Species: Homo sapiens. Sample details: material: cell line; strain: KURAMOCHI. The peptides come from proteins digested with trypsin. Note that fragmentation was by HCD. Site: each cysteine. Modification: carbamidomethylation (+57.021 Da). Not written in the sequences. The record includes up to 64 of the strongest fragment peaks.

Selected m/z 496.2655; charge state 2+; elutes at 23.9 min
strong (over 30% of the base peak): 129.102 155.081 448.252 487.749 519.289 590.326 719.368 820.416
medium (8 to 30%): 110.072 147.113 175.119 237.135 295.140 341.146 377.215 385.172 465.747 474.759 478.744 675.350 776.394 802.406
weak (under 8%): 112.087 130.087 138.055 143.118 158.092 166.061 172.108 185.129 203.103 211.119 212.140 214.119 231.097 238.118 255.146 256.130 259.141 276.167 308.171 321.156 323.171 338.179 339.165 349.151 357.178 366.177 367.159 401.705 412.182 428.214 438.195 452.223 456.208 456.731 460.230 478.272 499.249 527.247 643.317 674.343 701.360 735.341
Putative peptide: (carb)-KTEAAATTR, probability 99%
Formula: C39H70N14O16
Theoretical neutral mass: 990.5094 Da
Protein match: Microtubule-associated protein 4 (MAP4, P27816)
Location: 959-967
Measured neutral mass: 990.516 Da
Residues the ladder does not order: none
Interpreted peaks:
imm R-NH3: 112.09
y1-NH3: 158.09
b1: 172.11
y1: 175.12
TT internal: 203.10
AAA internal: 214.12
TE internal: 231.10
b2-H2O: 255.15
b2-NH3: 256.13
y2-NH3: 259.14
y2: 276.17
y3: 377.22
b3-NH3: 385.17
y8-H2O^2: 401.71
y4: 448.25
b4-NH3: 456.21
p-NH3^2: 487.75
y5: 519.29
b5-NH3: 527.25
y6: 590.33
y7-H2O: 701.36
y7: 719.37
y8-H2O: 802.41
y8: 820.42